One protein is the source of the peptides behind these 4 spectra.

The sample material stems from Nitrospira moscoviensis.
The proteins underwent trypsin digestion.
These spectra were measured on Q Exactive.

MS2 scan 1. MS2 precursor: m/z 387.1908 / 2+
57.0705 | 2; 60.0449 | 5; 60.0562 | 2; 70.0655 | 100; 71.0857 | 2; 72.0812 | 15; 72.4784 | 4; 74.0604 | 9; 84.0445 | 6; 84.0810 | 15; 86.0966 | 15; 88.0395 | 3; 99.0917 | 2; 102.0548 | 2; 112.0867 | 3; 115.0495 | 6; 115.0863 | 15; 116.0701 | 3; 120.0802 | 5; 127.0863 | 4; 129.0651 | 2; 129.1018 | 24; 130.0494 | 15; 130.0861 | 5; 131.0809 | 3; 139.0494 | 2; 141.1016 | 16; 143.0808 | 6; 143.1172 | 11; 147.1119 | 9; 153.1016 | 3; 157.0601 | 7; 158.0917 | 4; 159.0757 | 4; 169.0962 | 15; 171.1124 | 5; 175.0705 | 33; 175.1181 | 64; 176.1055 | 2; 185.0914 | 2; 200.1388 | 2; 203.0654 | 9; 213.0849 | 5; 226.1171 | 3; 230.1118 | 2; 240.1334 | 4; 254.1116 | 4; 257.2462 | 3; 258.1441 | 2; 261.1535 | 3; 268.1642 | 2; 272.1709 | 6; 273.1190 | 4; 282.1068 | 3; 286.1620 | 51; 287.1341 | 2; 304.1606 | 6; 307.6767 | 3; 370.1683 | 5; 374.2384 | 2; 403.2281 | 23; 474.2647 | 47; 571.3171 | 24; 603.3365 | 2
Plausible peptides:
#1 DSPAVER (confident)
What each peak is: 70.0655: immonium P | 175.1181: y(1) | 286.1620: y(5)^2+ | 474.2647: y(4) | 175.0705: a(2) | 571.3171: y(5) | 403.2281: y(3) | 141.1016: int. PA-CO | 169.0962: int. PA | 72.0812: immonium V | 143.1172: int. AV-CO | 203.0654: b(2) | 304.1606: y(2) | 84.0445: immonium E-H2O | 60.0449: immonium S | 171.1124: int. AV | 158.0917: y(1)-NH3 | 282.1068: b(3)-H2O | 88.0395: a(1) | 112.0867: immonium R-NH3 | 185.0914: int. SP | 102.0548: immonium E | 268.1642: int. PAV | 287.1341: y(2)-NH3

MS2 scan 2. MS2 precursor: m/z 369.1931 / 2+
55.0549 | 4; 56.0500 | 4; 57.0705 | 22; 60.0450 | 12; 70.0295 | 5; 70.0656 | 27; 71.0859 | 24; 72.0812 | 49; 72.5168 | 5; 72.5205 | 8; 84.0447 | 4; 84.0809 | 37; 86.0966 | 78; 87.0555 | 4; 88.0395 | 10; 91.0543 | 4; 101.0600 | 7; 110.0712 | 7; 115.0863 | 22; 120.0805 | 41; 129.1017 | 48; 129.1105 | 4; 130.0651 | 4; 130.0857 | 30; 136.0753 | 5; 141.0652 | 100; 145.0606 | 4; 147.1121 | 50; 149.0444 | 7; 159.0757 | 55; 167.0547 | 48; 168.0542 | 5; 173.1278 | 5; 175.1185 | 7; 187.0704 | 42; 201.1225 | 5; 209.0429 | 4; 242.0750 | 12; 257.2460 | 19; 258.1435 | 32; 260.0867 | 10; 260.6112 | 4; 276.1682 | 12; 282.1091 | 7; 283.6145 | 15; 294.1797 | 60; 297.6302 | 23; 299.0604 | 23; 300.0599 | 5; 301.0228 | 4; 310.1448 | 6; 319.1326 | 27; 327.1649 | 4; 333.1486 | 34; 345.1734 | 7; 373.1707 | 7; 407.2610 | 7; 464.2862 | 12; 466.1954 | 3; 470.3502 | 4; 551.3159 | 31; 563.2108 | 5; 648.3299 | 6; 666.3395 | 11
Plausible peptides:
#1 ADSGLFK (confident)
What each peak is: 86.0966: immonium L/I | 294.1797: y(2) | 159.0757: a(2) | 147.1121: y(1) | 129.1017: y(1)-H2O | 187.0704: b(2) | 120.0805: immonium F | 84.0809: immonium K-NH3 | 258.1435: int. SGL | 551.3159: y(5) | 130.0857: y(1)-NH3 | 60.0450: immonium S | 276.1682: y(2)-H2O | 242.0750: int. DSG-H2O | 464.2862: y(4) | 666.3395: y(6) | 88.0395: immonium D | 260.0867: int. DSG | 407.2610: y(3) | 373.1707: int. DSGL | 648.3299: y(6)-H2O

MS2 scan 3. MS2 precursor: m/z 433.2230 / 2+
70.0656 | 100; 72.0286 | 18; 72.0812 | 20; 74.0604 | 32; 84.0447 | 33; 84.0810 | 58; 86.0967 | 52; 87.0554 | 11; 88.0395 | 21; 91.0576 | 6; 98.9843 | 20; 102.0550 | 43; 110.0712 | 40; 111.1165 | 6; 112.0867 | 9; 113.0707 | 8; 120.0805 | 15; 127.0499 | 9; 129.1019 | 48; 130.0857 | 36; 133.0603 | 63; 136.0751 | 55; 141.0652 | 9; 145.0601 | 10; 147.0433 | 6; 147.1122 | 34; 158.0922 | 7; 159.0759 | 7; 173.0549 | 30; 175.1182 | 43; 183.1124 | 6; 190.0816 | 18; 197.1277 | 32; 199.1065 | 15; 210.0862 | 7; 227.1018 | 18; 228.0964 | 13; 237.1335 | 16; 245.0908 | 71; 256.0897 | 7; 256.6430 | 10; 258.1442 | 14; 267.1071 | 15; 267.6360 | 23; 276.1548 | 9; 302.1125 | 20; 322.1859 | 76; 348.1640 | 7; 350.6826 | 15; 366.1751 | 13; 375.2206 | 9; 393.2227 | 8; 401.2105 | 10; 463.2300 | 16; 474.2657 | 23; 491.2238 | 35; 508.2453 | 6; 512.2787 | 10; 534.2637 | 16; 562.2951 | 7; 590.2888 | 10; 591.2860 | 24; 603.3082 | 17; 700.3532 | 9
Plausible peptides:
#1 [Gln->pyro-Glu]-QLEHVEK (probable)
What each peak is: 84.0810: immonium K-NH3 | 86.0967: immonium L/I | 129.1019: y(1)-H2O | 102.0550: immonium E | 110.0712: immonium H | 130.0857: y(1)-NH3 | 491.2238: b(4) | 147.1122: y(1) | 84.0447: a(1) | 197.1277: a(2) | 72.0812: immonium V | 463.2300: a(4) | 258.1442: y(2)-H2O | 366.1751: int. EHV | 256.6430: y(4)^2+ | 512.2787: y(4) | 590.2888: b(5) | 375.2206: y(3) | 276.1548: y(2) | 562.2951: a(5) | 348.1640: int. EHV-H2O

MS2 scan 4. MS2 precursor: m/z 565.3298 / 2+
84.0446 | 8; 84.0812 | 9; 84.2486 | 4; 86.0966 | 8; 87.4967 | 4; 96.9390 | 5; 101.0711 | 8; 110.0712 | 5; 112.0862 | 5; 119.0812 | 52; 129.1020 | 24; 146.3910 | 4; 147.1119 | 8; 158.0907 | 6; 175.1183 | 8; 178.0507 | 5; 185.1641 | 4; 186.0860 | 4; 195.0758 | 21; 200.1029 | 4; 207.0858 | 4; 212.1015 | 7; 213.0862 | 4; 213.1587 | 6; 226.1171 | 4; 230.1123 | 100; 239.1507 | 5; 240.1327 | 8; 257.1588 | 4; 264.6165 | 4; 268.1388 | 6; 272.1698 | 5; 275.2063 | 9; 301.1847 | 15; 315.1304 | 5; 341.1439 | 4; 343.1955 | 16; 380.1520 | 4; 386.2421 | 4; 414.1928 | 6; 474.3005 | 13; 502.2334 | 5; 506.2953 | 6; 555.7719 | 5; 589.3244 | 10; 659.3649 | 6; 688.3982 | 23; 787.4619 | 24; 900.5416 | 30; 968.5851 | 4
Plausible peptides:
#1 TQIVVDAQKK (confident)
What each peak is: 230.1123: b(2) | 900.5416: y(8) | 129.1020: y(1)-H2O | 787.4619: y(7) | 688.3982: y(6) | 343.1955: b(3) | 474.3005: y(4) | 589.3244: y(5) | 275.2063: y(2) | 84.0812: immonium K-NH3 | 147.1119: y(1) | 86.0966: immonium L/I | 84.0446: immonium Q-NH3 | 101.0711: immonium Q | 212.1015: b(2)-H2O | 414.1928: int. VDAQ | 213.1587: int. IV | 506.2953: y(9)-NH3^2+ | 315.1304: int. DAQ | 257.1588: int. QK | 200.1029: int. AQ | 185.1641: int. IV-CO | 213.0862: b(2)-NH3

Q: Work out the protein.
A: Uncharacterized protein (NITMOv2_3625, A0A0K2GHC7).

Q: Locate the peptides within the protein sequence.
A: DSPAVER (40-46), QLEHVEK (111-117), TQIVVDAQKK (217-226), ADSGLFK (247-253).

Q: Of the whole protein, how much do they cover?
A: 9%, that is 31 of 337 residues.